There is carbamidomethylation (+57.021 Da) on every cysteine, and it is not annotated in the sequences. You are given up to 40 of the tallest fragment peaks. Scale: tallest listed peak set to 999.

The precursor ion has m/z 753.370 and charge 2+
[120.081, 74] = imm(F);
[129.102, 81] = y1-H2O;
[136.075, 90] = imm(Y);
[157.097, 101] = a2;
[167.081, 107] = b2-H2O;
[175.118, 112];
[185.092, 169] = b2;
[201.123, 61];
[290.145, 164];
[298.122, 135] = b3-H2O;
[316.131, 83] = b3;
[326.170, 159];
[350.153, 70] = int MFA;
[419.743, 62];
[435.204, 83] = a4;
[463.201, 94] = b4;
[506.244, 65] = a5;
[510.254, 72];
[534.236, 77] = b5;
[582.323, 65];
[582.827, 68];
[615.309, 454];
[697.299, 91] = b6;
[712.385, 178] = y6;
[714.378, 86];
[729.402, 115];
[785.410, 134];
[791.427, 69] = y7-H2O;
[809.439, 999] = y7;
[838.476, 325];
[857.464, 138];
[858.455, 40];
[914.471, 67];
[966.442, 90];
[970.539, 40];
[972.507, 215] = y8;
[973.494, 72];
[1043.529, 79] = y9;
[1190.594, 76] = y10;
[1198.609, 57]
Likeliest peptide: PSMFAYPPPLEEK [99%]
Organism: Nezara viridula | Precursor neutral mass: 1504.725 Da

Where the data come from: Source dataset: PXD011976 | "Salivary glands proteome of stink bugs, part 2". In terms of species, the sample is from Nezara viridula. Sample details: material: salivary glands; sex and stage: mature female; extract: soluble protein extract, trypsin digest. The proteins were cleaved with trypsin. These spectra were measured on Q Exactive Plus.